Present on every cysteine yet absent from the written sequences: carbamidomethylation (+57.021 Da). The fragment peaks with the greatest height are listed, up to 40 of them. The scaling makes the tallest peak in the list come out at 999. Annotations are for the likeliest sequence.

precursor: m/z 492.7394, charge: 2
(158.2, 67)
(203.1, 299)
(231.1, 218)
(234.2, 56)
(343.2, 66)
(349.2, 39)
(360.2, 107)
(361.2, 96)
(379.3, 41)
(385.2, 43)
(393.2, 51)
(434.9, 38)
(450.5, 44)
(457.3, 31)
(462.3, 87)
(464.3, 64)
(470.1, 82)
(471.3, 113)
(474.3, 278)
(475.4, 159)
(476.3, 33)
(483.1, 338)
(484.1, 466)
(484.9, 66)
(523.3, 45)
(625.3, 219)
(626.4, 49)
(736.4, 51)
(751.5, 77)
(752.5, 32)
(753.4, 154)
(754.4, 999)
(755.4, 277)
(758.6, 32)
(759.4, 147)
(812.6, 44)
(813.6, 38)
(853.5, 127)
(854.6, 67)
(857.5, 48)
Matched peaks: 234.2 is y2; 349.2 is y3; 462.3 is y4; 625.3 is y5; 754.4 is y6; 853.5 is y7; 231.1 is b2; 360.2 is b3; 523.3 is b4; 736.4 is y6-H2O; 343.2 is b3-NH3; 203.1 is a2; 484.1 is parent-H2O^2+; 626.4 is y5 iso1; 755.4 is y6 iso1; 854.6 is y7 iso1
Proposed peptide: MVEYLN[Deamidated]SK
ID confidence: very strong
Modified residues: deamidation on N6 | Theoretical neutral mass: 983.4634 Da | Bonds covered: 6 of 7 | Neutral mass: 983.464 Da

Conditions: Sample source (organism): Thermaerobacillus caldiproteolyticus. Culture supernatant after 12 h at 55°C in casein medium; proteins precipitated with TCA/acetone, denatured in guanidine-HCl, reduced, alkylated, trypsin digested, ZipTip C18 desalted; LC-MS/MS on LTQ Orbitrap Elite. Conditions of this sample: strain: 1A02591; material: culture supernatant (secretome); medium: casein medium (0.3% casein, 0.2% yeast extract, artificial seawater, pH 7.5); time: 12 h growth at 55°C; extract: TCA/acetone precipitated proteins, trypsin digest; genome: JAEILW000000000. Digestion was done with trypsin. Fragmentation was carried out by CID, with LTQ Orbitrap Elite as the instrument. Expect fragment mass errors of up to 0.5 m/z.